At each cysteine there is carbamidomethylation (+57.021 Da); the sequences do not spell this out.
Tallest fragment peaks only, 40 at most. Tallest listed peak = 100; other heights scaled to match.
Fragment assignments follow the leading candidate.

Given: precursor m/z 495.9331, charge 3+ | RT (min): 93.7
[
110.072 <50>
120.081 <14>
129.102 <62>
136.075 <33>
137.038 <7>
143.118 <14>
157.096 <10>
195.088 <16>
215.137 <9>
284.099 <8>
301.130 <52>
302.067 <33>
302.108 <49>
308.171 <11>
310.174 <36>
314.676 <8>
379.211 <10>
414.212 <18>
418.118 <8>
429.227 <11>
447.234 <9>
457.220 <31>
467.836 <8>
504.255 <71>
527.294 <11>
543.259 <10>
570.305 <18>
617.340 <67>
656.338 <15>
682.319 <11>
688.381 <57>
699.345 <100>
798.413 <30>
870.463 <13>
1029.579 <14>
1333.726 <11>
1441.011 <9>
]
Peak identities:
310.17  y2 +YK
447.23  y3 +H
504.26  y4 +G
617.34  y5 +L
688.38  y6 +A
1029.58  y9 +LEV
157.10  b1 +(+43.01)-L
457.22  b3 +YH
570.31  b4 +L
699.35  b5 +E
798.41  b6 +V
656.34  y11-H2O(2+)
129.10  a1
429.23  a3
195.09  GH internal
301.13  YH internal
308.17  LGH internal
379.21  ALGH internal
414.21  YHL internal
543.26  YHLE internal
110.07  Imm-H
136.08  Imm-Y
Proposed peptide: (+43.01)-LYHLEVALGHYK (high)
Modifications: carbamylation on the N-terminus
Chemical formula: C70H104N18O18
Calculated mass: 1484.7776 Da
Precursor error: -0.1 ppm
Matched intensity: 77%
Cleavages seen: 9 of 11
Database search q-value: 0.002
Neutral mass: 1484.777 Da
Stretches of unproven order: Y2-H3, Y11-K12

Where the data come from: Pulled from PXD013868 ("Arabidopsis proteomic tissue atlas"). The origin of the sample is Arabidopsis thaliana. Conditions of this sample: strain: Columbia-0; genotype: wild type. The peptides result from digestion with trypsin. Tandem mass spectra were obtained on Q Exactive HF by means of HCD fragmentation.